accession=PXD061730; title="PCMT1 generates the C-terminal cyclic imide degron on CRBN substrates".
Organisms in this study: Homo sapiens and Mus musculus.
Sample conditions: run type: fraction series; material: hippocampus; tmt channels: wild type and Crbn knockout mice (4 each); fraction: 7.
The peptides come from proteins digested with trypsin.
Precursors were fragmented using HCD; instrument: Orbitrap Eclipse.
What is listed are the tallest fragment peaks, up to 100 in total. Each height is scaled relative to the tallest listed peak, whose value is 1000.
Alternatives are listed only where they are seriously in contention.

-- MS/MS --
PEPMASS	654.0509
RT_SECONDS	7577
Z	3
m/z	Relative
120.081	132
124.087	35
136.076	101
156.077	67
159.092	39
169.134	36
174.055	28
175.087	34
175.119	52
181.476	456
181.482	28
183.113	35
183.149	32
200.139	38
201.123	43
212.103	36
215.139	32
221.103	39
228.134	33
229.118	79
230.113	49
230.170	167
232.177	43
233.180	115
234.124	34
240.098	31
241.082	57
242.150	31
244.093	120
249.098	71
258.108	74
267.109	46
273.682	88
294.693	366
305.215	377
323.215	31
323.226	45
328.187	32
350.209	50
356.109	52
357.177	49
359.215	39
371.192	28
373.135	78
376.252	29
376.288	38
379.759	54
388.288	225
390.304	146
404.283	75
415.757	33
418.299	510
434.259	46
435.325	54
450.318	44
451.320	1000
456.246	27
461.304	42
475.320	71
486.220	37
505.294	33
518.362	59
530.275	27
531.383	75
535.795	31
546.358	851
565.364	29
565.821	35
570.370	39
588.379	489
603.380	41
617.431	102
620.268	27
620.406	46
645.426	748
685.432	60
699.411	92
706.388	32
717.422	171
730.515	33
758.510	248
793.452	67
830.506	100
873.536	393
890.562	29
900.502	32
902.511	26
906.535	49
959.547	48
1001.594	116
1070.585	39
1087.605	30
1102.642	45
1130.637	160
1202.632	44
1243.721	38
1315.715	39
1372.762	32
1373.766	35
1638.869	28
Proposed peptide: (+304.21)-LQVLDQELEHK(+304.21) (confidence 99%)
Molecular formula: C75[13C]14H148N18[15N]4O26
Monoisotopic mass: 1959.1286 Da
Precursor mass error: +1.1 ppm
Explained intensity: 70%
Observed mass: 1959.131 Da
Identified fragments: 451.32 -> y(1); 588.38 -> y(2); 294.69 -> y(2)²⁺; 717.42 -> y(3); 359.22 -> y(3)²⁺; 830.51 -> y(4); 415.76 -> y(4)²⁺; 959.55 -> y(5); 1087.61 -> y(6); 1202.63 -> y(7); 1315.72 -> y(8); 418.30 -> b(1); 546.36 -> b(2); 645.43 -> b(3); 758.51 -> b(4); 873.54 -> b(5); 1001.59 -> b(6); 1130.64 -> b(7); 1243.72 -> b(8); 1372.76 -> b(9); 570.37 -> y(2)-H2O; 699.41 -> y(3)-H2O; 350.21 -> y(3)-H2O²⁺; 1070.59 -> y(6)-NH3; 535.80 -> y(6)-NH3²⁺; 390.30 -> a(1); 518.36 -> a(2); 617.43 -> a(3); 730.52 -> a(4); 1102.64 -> a(7); 200.14 -> internal QV-CO; 201.12 -> internal LD-CO; 228.13 -> internal QV; 229.12 -> internal LD; 230.11 -> internal QE-CO; 240.10 -> internal QE-H2O; 244.09 -> internal DQ; 249.10 -> internal EH-H2O; 258.11 -> internal QE; 267.11 -> internal EH; 328.19 -> internal VLD; 357.18 -> internal LDQ; 371.19 -> internal QEL; 373.14 -> internal DQE; 456.25 -> internal QVLD; 486.22 -> internal LDQE; 305.22 -> tag ion; 1373.77 -> b(9) iso1